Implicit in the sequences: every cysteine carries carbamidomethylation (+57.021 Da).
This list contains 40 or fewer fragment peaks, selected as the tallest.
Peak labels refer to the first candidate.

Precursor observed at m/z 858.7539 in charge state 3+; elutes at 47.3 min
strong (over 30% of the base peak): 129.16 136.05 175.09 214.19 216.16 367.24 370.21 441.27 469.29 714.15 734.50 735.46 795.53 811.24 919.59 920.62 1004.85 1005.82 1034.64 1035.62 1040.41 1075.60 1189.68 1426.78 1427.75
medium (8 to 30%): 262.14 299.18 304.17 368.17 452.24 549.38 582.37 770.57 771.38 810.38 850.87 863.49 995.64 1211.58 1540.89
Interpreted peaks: Y immonium = 136.05 | b2 or y1 = 175.09 | b3-H2O = 214.19 | y2 = 262.14 | b6-H2O = 549.38 | y13²⁺ = 714.15 | y6 = 734.50 | y6 M+1 = 735.46 | y14²⁺ = 770.57 | y8 = 919.59 | y8 M+1 = 920.62 | y19-H2O²⁺ = 995.64 | y19²⁺ = 1004.85 | y9 = 1034.64 | y20²⁺ = 1040.41 | y13 = 1426.78 | y13 M+1 = 1427.75 | b16 = 1540.89
Top candidate: SSGYTAPSNAVIGGYDN[Deamidated]GKPLYVSR [possible, 45%]
Observed mass: 2573.240 Da

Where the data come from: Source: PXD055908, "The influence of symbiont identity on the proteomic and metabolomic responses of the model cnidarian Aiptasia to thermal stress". Organism(s): Exaiptasia diaphana. Conditions of this sample: material: host tissue fraction (symbionts removed). Protease used: trypsin. Acquisition details: instrument Orbitrap Fusion Lumos, fragmentation HCD. The fragment scans are low resolution (about ±0.5 m/z).